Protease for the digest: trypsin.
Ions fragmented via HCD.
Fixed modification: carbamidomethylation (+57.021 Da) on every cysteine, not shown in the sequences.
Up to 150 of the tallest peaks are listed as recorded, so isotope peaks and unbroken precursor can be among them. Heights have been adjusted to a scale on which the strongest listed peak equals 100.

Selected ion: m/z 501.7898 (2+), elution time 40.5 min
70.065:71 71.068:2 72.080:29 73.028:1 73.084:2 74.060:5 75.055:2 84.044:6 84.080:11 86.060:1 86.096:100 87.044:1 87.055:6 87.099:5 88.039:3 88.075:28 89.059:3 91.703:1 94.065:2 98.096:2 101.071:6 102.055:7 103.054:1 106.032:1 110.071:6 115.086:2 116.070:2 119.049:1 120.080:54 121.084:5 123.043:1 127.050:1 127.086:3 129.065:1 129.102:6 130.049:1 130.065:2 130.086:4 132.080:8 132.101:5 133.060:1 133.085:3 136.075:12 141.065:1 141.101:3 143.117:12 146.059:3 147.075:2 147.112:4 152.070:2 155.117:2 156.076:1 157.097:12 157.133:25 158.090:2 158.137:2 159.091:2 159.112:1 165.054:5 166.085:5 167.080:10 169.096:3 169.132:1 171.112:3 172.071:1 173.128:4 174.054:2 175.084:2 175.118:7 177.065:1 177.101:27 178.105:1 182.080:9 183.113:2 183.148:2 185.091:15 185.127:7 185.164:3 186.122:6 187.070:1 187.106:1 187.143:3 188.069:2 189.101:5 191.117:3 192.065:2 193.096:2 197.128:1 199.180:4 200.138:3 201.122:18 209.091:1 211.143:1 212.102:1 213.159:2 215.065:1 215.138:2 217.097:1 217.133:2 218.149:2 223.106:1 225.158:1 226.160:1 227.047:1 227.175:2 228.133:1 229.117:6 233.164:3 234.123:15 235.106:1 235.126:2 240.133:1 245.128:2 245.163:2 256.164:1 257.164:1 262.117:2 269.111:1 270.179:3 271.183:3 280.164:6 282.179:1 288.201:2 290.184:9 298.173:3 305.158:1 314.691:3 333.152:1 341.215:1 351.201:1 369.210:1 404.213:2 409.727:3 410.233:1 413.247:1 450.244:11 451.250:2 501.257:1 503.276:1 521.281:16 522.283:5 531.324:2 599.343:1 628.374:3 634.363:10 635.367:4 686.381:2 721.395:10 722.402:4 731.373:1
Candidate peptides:
1. ALPSIAGAFR (prob. 75%)
2. something else (prob. 25%)
Peak assignments:
70.07: P immonium
71.07: P immonium+i
86.10: L/I immonium
87.10: L/I immonium+i
101.07: int(AG-CO)
120.08: F immonium
121.08: F immonium+i
129.07: int(AG)
157.10: int(PS-CO)
157.13: a2
158.09: y1-NH3
158.14: a2+i
167.08: int(PS-H2O)
173.13: int(SI-CO)
175.12: y1
183.11: int(SI-H2O)
183.15: int(LP-CO)
185.09: int(PS)
185.13: b2
201.12: int(SI)
211.14: int(LP)
280.16: int(LPS-H2O)
282.18: b3
298.17: int(LPS)
305.16: y2-NH3
341.22: a4
351.20: b4-H2O
369.21: b4
409.73: y8^2
410.23: y8^2+i
450.24: y4
451.25: y4+i
521.28: y5
522.28: y5+i
634.36: y6
635.37: y6+i
721.40: y7
722.40: y7+i